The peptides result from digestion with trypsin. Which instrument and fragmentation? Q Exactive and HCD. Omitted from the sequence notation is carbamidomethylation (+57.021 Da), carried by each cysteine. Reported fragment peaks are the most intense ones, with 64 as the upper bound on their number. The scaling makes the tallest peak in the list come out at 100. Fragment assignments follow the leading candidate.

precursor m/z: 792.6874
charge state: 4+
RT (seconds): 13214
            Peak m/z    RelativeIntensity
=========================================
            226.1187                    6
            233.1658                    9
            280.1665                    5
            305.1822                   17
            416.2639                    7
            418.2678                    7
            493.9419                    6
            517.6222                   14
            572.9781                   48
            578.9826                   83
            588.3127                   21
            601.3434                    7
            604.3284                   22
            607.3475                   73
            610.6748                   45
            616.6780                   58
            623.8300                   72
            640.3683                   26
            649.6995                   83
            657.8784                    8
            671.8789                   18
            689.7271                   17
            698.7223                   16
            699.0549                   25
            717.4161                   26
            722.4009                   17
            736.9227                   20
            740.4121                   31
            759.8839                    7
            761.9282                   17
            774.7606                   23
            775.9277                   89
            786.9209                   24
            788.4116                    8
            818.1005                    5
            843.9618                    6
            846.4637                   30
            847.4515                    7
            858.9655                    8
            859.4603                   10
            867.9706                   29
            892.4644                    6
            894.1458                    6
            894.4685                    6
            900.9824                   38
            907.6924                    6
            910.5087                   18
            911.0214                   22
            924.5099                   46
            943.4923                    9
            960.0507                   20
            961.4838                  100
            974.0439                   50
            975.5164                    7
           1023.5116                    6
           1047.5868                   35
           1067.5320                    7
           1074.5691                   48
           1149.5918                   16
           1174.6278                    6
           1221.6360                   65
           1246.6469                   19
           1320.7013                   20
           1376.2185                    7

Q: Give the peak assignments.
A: {"305.1822": "y3", "418.2678": "y4", "493.9419": "b12 3+", "517.6222": "b13 3+", "578.9826": "b15 3+", "604.3284": "y6", "616.6780": "b16 3+", "649.6995": "b17 3+", "671.8789": "b11 2+", "698.7223": "b18 3+", "699.0549": "b18 3+ 13C", "717.4161": "y7", "740.4121": "b12 2+", "774.7606": "b20 3+", "775.9277": "b13 2+", "846.4637": "y8", "858.9655": "b15-H2O 2+", "859.4603": "b15-NH3 2+", "867.9706": "b15 2+", "924.5099": "b16 2+", "961.4838": "y9", "974.0439": "b17 2+", "1047.5868": "b18 2+", "1074.5691": "y10", "1221.6360": "y11", "1320.7013": "y12"}

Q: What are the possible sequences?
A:
1) LVRELFRVAEEHAPSIVFIDEIDAIGTK: 0.99

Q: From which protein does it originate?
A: 26S proteasome regulatory subunit 4 (Psmc1, P62192), residues 266 to 293.

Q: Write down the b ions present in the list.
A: b11, b12, b13, b15, b16, b17, b18 and b20.

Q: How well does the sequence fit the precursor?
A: Computed m/z 792.6829, giving +5.6 ppm error.

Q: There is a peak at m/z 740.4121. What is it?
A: That peak, m/z 740.4121, is b12 2+: the first 12 residues (LVRELFRVAEEH), charge 2+.